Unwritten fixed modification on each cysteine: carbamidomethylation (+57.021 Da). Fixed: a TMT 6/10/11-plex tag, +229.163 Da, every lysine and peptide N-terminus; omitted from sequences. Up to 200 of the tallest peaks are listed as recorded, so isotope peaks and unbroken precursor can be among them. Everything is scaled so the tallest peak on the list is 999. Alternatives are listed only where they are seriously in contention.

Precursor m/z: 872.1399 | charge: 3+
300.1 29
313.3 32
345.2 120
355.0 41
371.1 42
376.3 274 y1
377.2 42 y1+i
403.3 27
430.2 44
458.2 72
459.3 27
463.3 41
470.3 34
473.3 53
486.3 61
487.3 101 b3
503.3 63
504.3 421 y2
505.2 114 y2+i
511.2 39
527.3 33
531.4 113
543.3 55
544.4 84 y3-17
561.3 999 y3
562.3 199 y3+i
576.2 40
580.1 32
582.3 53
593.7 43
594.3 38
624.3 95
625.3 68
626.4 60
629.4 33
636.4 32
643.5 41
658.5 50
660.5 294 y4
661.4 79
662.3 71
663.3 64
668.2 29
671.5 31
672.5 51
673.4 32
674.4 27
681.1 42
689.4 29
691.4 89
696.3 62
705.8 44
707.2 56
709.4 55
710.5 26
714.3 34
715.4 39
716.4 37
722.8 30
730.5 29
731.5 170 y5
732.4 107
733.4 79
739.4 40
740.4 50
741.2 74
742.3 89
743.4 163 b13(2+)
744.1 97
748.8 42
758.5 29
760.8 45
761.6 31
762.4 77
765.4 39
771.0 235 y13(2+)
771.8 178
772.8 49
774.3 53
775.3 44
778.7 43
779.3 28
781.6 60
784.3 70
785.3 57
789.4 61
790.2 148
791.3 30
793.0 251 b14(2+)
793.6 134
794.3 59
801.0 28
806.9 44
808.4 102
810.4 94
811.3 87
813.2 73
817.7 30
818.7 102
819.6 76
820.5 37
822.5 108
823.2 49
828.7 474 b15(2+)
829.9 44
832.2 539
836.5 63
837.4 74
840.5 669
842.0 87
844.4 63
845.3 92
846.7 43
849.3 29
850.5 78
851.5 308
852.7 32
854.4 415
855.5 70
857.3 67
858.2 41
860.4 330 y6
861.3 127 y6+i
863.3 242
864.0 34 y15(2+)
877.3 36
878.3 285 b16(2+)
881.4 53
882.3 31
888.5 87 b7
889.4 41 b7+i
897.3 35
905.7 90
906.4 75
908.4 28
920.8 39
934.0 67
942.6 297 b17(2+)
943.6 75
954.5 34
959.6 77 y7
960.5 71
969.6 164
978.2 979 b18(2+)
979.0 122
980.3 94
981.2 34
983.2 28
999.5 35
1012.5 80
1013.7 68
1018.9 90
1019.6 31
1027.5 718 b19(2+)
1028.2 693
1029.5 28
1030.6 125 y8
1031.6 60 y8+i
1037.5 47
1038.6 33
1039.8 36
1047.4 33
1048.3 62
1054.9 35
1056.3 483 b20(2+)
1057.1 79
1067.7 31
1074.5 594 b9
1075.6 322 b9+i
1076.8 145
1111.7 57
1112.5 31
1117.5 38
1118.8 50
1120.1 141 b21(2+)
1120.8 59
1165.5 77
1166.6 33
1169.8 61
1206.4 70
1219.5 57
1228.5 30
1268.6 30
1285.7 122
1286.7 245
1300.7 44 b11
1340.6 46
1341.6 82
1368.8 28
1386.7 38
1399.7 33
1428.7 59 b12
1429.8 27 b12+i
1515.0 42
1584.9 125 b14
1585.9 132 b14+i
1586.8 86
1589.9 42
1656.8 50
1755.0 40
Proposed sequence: GTVSSLNGEPEQGVAVEAVGQK
ID confidence: firm
Mods: only the fixed ones
Calculated monoisotopic mass: 2613.4016 Da
Error: -1.4 ppm
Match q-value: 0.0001
Protein: Nodal modulator 1 (Nomo1, D3ZSA9)
Position in protein: 957-978
Taxon: Rattus norvegicus
Precursor neutral mass: 2613.398 Da
Order not fixed by the main ion series: G1-V3, S4-N7, G8-E9, P10-E11

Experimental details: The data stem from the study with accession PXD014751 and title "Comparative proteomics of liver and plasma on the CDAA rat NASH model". The material is from Rattus norvegicus. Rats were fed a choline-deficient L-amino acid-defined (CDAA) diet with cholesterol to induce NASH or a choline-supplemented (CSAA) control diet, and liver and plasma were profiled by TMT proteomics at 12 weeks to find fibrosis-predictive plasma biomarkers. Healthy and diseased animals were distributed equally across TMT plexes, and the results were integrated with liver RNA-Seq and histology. Experimental condition: strain: Han Wistar (RjHan:WI); time: 12 weeks on diet; diet: CDAA and CSAA animals mixed in one TMT plex. Digest: trypsin. Recorded with CID fragmentation (instrument: Orbitrap Fusion Lumos). Fragment m/z values are accurate only to about 0.5.